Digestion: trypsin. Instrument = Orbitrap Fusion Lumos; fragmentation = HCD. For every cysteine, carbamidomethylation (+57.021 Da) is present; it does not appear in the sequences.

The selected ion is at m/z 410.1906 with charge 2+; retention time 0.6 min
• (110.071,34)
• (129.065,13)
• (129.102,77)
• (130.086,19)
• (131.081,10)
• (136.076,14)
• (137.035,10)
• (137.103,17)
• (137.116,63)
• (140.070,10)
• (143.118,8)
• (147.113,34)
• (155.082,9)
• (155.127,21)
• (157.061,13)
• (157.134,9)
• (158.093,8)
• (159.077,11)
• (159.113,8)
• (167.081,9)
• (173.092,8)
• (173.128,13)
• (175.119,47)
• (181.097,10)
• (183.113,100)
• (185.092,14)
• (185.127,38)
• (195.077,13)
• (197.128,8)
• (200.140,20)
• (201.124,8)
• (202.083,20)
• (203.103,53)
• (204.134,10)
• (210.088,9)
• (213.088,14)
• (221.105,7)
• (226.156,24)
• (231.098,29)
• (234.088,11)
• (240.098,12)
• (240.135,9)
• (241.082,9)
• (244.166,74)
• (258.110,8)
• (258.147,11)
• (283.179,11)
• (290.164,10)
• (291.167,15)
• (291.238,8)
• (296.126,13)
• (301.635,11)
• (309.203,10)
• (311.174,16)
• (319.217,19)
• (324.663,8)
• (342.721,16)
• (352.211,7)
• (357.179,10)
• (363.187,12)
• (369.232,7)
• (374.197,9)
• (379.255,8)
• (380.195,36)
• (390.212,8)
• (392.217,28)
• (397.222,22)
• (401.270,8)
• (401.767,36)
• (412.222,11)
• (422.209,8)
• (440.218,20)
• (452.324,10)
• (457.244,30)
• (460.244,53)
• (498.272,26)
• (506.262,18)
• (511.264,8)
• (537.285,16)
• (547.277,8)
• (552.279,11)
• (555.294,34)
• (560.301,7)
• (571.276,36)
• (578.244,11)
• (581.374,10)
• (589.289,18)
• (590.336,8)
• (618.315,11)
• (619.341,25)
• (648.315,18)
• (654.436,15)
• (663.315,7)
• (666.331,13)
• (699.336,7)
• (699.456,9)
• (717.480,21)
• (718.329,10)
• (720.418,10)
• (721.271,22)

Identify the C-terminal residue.
Lysine, K.

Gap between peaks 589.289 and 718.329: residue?
The two peaks differ by 129.040; this matches glutamate (E), residue mass 129.043.

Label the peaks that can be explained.
- 147.113: y1 +K
- 363.187: y3 +SE
- 460.244: y4 +P
- 589.289: y5 +E
- 718.329: y6 +E
- 231.098: b2 +TE
- 129.102: y1-18
- 130.086: y1-17
- 258.147: y2-18
- 571.276: y5-18
- 213.088: b2-18
- 203.103: a2

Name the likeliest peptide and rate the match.
TEEPSEK
P(correct): 0.95

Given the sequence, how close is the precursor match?
Calculated m/z: 410.1902; error: +1.1 ppm.

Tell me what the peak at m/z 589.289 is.
Assignment for m/z 589.289: y5, i.e. the last 5 residues (EPSEK), charge 1+.

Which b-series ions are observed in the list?
b2.